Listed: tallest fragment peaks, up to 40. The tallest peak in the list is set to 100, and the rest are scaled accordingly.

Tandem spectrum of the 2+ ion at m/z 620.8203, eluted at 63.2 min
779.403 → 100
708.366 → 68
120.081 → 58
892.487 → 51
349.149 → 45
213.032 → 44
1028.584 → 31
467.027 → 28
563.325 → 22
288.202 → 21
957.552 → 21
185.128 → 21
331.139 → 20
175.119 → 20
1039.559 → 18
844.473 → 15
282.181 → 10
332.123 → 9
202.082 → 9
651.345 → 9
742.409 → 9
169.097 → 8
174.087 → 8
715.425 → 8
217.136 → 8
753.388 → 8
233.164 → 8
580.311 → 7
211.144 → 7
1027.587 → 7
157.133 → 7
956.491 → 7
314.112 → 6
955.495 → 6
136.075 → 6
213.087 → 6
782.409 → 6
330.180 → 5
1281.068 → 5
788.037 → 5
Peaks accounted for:
175.119,y1+ +R
288.202,y2+ +L
580.311,y4+ +YE
651.345,y5+ +A
708.366,y6+ +G
779.403,y7+ +A
892.487,y8+ +L
1039.559,y9+ +F
202.082,b2+ +NS
349.149,b3+ +F
331.139,b3-H2O+
332.123,b3-NH3+
174.087,a2+
157.133,internal LA-CO
185.128,internal LA
120.081,imm(F)
136.075,imm(Y)
Top candidate: NSFLAGAYELR, 0.99
Modified residues: none
Molecular formula: C56H85N15O17
Theoretical neutral mass: 1239.6248 Da
Mass error: +1.0 ppm
Intensity explained: 63%
Bond coverage: 8 of 10
Measured neutral mass: 1239.626 Da
Residues whose order the peaks leave open: N1-S2, Y8-E9

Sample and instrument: This one is from Candidatus Thiodictyon syntrophicum str. Cad16. Sample conditions: strain: Cad16T; genome: GCA_002813775.1; material: cells from in situ dialysis bag culture; medium: autotrophic Pfennig's medium II; setting: Lake Cadagno chemocline, in situ. The digesting enzyme was trypsin. Measured on Q Exactive (HCD).